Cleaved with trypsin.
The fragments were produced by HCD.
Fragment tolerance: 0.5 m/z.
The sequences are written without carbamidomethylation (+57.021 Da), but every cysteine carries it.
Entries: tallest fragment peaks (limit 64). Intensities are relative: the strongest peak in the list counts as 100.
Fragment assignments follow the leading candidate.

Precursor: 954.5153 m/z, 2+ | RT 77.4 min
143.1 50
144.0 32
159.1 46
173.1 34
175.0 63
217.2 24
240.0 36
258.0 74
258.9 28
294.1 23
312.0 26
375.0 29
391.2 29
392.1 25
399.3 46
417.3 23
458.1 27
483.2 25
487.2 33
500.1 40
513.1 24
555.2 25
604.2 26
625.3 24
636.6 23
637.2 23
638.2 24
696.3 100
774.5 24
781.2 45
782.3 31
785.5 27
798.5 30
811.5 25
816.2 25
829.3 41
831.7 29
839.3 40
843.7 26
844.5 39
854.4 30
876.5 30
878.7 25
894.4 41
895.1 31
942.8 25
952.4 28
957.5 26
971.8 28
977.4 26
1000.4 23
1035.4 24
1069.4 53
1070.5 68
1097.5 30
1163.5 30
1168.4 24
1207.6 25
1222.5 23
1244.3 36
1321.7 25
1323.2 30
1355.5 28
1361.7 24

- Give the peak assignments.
  173.1 → a2
175.0 → y1
240.0 → b3-H2O
258.0 → b3
483.2 → y4-NH3
500.1 → y4
696.3 → y6
839.3 → b8
854.4 → y15++
952.4 → b9
1069.4 → y9
1321.7 → y11

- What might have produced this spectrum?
  SLGLTDDHIIFPVPIDR 99%

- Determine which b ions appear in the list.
  b3, b8 and b9.